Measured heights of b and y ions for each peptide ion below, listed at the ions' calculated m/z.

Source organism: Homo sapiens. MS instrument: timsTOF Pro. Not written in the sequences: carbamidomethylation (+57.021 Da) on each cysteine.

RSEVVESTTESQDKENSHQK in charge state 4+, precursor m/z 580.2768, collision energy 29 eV
275.171 44 y2+
286.164 43 b5++
350.685 42 b6++
373.183 37 b3+
435.725 38 y7++
472.251 98 b4+
493.239 40 y8++
499.262 35 y4+
571.320 100 b5+
600.784 62 y10++
613.305 29 y5+
665.305 41 y11++
700.362 55 b6+
715.829 45 y12++
742.348 45 y6+
766.353 34 y13++
787.394 11 b7+
809.869 27 y14++
870.443 14 y7+
874.390 46 y15++
923.924 42 y16++
985.470 33 y8+
1022.464 43 b18++
1329.603 42 y11+

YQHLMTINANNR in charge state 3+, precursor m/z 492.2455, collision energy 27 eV
403.205 76 y3+
429.188 100 b3+
474.242 45 y4+
542.272 23 b4+
588.285 60 y5+
673.313 38 b5+
701.369 27 y6+
774.360 77 b6+
802.417 50 y7+

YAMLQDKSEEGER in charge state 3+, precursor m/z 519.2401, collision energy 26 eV
235.108 36 b2+
304.162 55 y2+
361.183 61 y3+
366.148 32 b3+
479.232 4 b4+
490.226 29 y4+
533.747 19 b9++
539.244 80 y9++
595.786 32 y10++
619.268 26 y5+
661.306 88 y11++
696.825 100 y12++
706.300 24 y6+
834.395 18 y7+
937.445 27 b8+
949.422 27 y8+
1077.481 11 y9+
1190.565 9 y10+

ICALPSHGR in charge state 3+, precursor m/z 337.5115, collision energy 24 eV
232.140 32 y2+
274.122 55 b2+
277.146 71 y5++
369.199 27 y3+
456.231 49 y4+
553.284 100 y5+
555.296 71 b5+
666.368 55 y6+
737.405 15 y7+

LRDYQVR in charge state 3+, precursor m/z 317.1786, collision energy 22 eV
270.192 59 b2+
274.187 47 y2+
385.219 100 b3+
402.246 29 y3+
418.722 48 y6++
548.283 40 b4+
565.309 20 y4+
676.341 30 b5+
680.336 23 y5+

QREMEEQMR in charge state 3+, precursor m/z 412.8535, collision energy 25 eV
285.167 53 b2+
414.210 100 b3+
434.218 76 y3+
545.250 39 b4+
563.261 56 y4+
674.293 64 b5+
692.303 64 y5+

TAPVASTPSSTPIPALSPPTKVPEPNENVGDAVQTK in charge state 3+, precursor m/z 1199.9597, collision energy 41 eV
369.213 9 b4+
440.250 100 b5+
527.282 89 b6+
628.330 76 b7+
718.373 52 y7+
817.441 41 y8+
1000.495 49 b11+
1010.521 89 y19++
1210.631 63 b13+
1212.655 27 b25++
1393.732 81 y27++
1485.775 39 y29++
1497.718 95 y14+

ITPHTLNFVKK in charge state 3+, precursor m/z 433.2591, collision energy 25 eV
275.208 67 y2+
374.276 38 y3+
449.251 50 b4+
493.793 48 y8++
521.345 45 y4+
542.319 52 y9++
550.298 100 b5+
592.843 46 y10++
635.388 81 y5+
748.472 52 y6+
849.519 28 y7+
986.578 25 y8+

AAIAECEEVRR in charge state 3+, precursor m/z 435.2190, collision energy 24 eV
424.706 33 y6++
430.288 27 y3+
489.227 38 y7++
524.746 57 y8++
559.331 33 y4+
581.288 100 y9++
616.806 41 y10++
688.374 14 y5+
848.404 23 y6+
874.361 23 b8+
1048.484 31 y8+

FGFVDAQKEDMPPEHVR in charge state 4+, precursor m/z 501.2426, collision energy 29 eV
274.187 18 y2+
352.166 53 b3+
367.701 100 y6++
411.246 33 y3+
433.221 18 y7++
540.289 35 y4+
619.303 50 y10++
637.342 46 y5+
683.333 59 y11++
718.851 23 y12++
734.394 35 y6+
865.435 38 y7+
980.462 26 y8+
1109.504 47 y9+
1137.521 26 b10+
1237.599 39 y10+

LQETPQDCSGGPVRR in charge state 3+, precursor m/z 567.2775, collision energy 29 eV
242.150 5 b2+
371.193 47 b3+
444.727 27 y8++
472.240 30 b4+
502.241 41 y9++
527.341 34 y4+
569.293 37 b5+
614.796 83 y11++
665.320 76 y12++
728.416 32 y7+
729.841 100 y13++
763.357 51 b14++
793.871 25 y14++
1003.474 25 y9+

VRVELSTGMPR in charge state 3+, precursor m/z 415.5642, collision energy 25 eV
256.177 44 b2+
272.172 16 y2+
355.245 46 b3+
403.212 53 y3+
460.234 56 y4+
484.288 100 b4+
561.281 84 y5+
597.372 38 b5+
648.313 48 y6+
684.404 34 b6+
761.397 26 y7+
785.452 68 b7+
842.473 28 b8+

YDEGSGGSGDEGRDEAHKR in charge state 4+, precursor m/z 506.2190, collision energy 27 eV
279.098 36 b2+
440.273 48 y3+
635.300 61 y11++
640.353 57 y5+
678.816 50 y12++
707.327 67 y13++
735.838 100 y14++
755.379 41 y6+
779.354 60 y15++
807.864 56 y16++